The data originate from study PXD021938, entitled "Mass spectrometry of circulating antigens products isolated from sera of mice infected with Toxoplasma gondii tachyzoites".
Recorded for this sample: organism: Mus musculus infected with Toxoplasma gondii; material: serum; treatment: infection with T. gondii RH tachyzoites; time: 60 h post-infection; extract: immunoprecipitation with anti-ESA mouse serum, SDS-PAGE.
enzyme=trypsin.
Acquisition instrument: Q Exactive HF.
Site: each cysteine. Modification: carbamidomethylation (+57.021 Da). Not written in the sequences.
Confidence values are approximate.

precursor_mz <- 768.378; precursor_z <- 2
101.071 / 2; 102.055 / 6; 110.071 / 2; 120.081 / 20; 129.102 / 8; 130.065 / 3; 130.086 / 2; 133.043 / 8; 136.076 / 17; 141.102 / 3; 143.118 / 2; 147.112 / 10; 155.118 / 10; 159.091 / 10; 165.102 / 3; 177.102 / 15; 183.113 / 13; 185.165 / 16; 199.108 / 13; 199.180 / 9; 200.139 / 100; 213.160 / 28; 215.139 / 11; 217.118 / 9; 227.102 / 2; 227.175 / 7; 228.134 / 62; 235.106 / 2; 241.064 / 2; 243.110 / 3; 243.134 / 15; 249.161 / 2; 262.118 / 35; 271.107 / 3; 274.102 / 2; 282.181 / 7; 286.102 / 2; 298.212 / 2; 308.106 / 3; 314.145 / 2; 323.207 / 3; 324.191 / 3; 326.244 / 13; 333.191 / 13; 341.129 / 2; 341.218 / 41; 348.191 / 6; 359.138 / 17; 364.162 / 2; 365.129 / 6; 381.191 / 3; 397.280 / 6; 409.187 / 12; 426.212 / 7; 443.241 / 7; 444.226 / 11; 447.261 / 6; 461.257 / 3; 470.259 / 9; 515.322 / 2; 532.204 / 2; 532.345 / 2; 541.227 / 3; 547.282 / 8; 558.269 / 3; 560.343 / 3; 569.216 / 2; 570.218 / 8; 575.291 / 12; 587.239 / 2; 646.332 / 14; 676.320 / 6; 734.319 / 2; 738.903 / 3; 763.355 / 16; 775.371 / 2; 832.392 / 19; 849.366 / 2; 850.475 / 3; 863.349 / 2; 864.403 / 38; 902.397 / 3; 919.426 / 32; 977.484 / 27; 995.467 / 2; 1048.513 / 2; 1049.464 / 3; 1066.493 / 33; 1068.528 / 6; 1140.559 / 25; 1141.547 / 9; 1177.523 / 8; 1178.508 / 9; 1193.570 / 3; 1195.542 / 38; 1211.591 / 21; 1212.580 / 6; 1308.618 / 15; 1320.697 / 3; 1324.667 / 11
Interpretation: NLIEFSGEANQWK
Reliability: very high, 99%
Calculated monoisotopic mass: 1534.7416 Da; Specificity: one end was not made by the enzyme; Order not shown by the fragments: N1-L2, N10-Q11
Annotation:
101.071  Q immonium
102.055  E immonium
120.081  F immonium
129.102  y1-H2O
130.086  y1-NH3
147.112  y1
159.091  W immonium
199.180  LI-CO internal
200.139  a2
215.139  IE-CO internal
227.175  LI internal
228.134  b2
235.106  FS internal
243.110  NQ internal
243.134  IE internal
274.102  SGE internal
314.145  ANQ internal
323.207  b3-H2O
324.191  b3-NH3
333.191  y2
341.218  b3
443.241  y3-H2O
444.226  y3-NH3
470.259  b4
558.269  y4-NH3
575.291  y4
646.332  y5
775.371  y6
832.392  y7
902.397  y8-NH3
919.426  y8
1049.464  y9-NH3
1066.493  y9
1177.523  y10-H2O
1178.508  y10-NH3
1195.542  y10
1308.618  y11